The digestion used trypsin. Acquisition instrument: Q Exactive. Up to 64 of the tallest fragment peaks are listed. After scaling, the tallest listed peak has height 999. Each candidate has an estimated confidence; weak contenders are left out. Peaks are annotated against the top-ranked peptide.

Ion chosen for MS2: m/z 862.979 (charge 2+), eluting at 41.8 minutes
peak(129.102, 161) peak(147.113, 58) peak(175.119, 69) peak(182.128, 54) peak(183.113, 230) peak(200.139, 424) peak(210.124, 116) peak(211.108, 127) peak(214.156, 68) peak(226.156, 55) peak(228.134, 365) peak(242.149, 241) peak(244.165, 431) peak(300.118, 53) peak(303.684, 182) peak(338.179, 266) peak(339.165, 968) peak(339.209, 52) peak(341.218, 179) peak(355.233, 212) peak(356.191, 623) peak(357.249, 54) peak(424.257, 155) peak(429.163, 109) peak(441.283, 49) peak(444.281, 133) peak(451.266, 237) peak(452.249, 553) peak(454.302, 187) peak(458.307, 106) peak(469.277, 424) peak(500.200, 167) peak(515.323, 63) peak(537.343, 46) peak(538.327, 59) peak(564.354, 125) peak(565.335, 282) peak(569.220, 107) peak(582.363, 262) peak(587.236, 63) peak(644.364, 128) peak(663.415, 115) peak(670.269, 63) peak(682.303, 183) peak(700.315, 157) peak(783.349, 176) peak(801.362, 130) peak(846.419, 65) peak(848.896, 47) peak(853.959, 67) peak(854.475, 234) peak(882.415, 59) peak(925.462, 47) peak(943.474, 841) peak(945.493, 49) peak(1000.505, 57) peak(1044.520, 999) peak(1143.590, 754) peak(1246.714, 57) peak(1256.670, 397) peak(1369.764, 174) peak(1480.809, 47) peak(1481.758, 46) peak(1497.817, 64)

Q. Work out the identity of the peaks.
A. {"147.113": "y1", "244.165": "y2", "357.249": "y3", "444.281": "y4", "515.323": "y5", "644.364": "y6", "846.419": "y8", "943.474": "y9", "1044.520": "y10", "1143.590": "y11", "1256.670": "y12", "1369.764": "y13", "1497.817": "y14", "228.134": "b2", "356.191": "b3", "469.277": "b4", "582.363": "b5", "129.102": "y1-H2O", "226.156": "y2-H2O", "925.462": "y9-H2O", "210.124": "b2-H2O", "211.108": "b2-NH3", "338.179": "b3-H2O", "339.165": "b3-NH3", "451.266": "b4-H2O", "452.249": "b4-NH3", "564.354": "b5-H2O", "565.335": "b5-NH3", "663.415": "b6-H2O", "200.139": "a2", "441.283": "a4", "214.156": "int(QL-CO)", "242.149": "int(QL)", "300.118": "int(PSD)", "341.218": "int(VQL)", "355.233": "int(QLL)", "429.163": "int(PSDE)", "454.302": "int(VQLL)", "500.200": "int(PSDEA)"}

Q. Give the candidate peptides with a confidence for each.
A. QVQLLVTPSDEASLPK (very high, 99%)

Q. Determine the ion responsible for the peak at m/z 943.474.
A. The m/z 943.474 peak is y9, meaning the last 9 residues (PSDEASLPK), charge 1+.

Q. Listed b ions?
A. b2, b3, b4 and b5.

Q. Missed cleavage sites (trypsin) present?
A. No missed cleavages.